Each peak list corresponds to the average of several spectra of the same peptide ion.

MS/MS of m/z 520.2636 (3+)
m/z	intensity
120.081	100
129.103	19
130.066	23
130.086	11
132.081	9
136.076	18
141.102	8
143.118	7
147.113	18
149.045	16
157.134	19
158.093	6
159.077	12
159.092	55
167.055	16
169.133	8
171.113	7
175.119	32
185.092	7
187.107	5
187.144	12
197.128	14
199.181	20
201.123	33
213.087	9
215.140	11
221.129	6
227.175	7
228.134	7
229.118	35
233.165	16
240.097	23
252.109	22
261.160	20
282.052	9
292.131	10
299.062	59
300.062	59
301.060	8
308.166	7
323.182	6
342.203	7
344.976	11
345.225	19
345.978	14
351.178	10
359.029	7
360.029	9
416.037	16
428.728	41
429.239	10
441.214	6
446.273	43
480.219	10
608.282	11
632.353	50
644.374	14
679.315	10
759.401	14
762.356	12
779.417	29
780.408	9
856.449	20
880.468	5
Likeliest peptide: GGHVEQATFWTGLR, confident
Mods: none
Monoisotopic mass: 1557.7688 Da
Intensity explained: 37%
Residues the ladder does not order: G1-H3, G12-L13
Assignments: F immonium at 120.08 | y1-NH3 at 158.09 | W immonium at 159.09 | y1 at 175.12 | b3 at 252.11 | y5-NH3(2+) at 308.17 | a4 at 323.18 | y3 at 345.23 | b4 at 351.18 | y4 at 446.27 | b5 at 480.22 | b6 at 608.28 | y5 at 632.35 | b7 at 679.32 | b8-H2O at 762.36 | y6 at 779.42 | y6 iso1 at 780.41 | y7 at 880.47

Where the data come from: The sample comes from Escherichia coli. The fragmentation method was HCD.